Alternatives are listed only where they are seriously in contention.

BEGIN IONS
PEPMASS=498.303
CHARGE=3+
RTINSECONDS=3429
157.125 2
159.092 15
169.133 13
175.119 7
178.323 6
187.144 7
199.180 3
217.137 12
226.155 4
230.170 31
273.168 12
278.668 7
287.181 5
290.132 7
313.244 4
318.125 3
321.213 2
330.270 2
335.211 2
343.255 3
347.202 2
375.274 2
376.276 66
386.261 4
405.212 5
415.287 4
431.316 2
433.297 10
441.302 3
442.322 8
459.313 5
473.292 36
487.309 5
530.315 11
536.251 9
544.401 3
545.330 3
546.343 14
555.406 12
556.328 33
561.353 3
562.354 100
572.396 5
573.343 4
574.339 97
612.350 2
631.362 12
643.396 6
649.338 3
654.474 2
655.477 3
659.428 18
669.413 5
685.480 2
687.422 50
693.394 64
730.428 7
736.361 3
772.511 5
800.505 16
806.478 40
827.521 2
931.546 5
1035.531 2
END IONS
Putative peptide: DK[TMT6plex]TIIMWK[TMT6plex] 99%
PTMs: a TMT 6/10/11-plex tag on K2 and a TMT 6/10/11-plex tag on K8
Intensity explained: 77%
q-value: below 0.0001
Species: Homo sapiens
Precursor neutral mass: 1491.887 Da
Order taken from the database: D1-K2
Peak annotations: 159.092 imm. W, 230.170 whole tag, 273.168 y2-NH3²⁺, 278.668 b3-H2O²⁺, 290.132 int MW-CO, 318.125 int MW, 335.211 b4-H2O²⁺, 347.202 y3²⁺, 376.276 y1, 431.316 int K[TMT6plex]T-CO, 441.302 int K[TMT6plex]T-H2O, 459.313 int K[TMT6plex]T, 473.292 b2, 545.330 y2-NH3, 546.343 a3, 556.328 b3-H2O, 562.354 y2, 572.396 int K[TMT6plex]TI, 574.339 b3, 659.428 a4, 669.413 b4-H2O, 685.480 int K[TMT6plex]TII, 687.422 b4, 693.394 y3, 772.511 a5, 800.505 b5, 806.478 y4, 931.546 b6

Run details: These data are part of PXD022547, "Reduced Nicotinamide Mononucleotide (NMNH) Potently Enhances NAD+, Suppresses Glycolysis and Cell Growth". The material is from Homo sapiens. Sample details: material: cultured cells. The protein sample was treated with trypsin for digestion. Spectra from Orbitrap Fusion Lumos, fragmentation method HCD.